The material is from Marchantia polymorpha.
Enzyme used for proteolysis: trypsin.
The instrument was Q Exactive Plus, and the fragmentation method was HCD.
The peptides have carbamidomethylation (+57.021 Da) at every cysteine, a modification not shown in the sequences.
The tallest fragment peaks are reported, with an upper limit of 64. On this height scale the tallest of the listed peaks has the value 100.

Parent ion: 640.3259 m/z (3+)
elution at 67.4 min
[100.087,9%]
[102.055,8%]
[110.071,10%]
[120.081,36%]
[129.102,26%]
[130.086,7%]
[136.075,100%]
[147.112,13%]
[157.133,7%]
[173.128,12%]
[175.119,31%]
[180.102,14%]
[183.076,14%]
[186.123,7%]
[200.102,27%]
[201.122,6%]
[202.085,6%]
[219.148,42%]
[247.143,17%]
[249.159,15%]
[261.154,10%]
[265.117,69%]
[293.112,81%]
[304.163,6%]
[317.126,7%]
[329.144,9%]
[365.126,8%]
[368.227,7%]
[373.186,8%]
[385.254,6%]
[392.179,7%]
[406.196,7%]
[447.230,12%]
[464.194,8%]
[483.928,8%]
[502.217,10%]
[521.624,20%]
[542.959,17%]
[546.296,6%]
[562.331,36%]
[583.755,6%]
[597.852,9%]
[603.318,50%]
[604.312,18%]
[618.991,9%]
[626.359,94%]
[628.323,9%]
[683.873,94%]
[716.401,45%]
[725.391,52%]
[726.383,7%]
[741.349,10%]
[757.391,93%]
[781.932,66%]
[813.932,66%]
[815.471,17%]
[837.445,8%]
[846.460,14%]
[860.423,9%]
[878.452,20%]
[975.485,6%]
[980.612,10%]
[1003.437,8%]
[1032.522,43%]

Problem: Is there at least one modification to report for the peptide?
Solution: Modified: yes (oxidation on M4).

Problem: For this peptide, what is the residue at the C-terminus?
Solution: Arginine (R).

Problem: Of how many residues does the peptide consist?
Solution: 17 amino acid residues.

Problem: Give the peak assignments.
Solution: 102.055 (E immonium); 136.075 (Y immonium); 173.128 (internal SI-CO); 175.119 (y1); 201.122 (internal SI); 265.117 (a2); 293.112 (b2); 368.227 (y3-NH3); 385.254 (y3); 406.196 (b3); 542.959 (y15(3+)); 562.331 (y10(2+)); 597.852 (y11(2+)); 618.991 (prec-CH4SO(3+)); 626.359 (y12(2+)); 683.873 (y13(2+)); 725.391 (y14-CH4SO(2+)); 757.391 (y14(2+)); 781.932 (y15-CH4SO(2+)); 813.932 (y15(2+)); 846.460 (y16-CH4SO(2+)); 878.452 (y16(2+))

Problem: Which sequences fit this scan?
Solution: YEIM[+15.9949]DGAPVRGESIPIR
Confidence: 0.99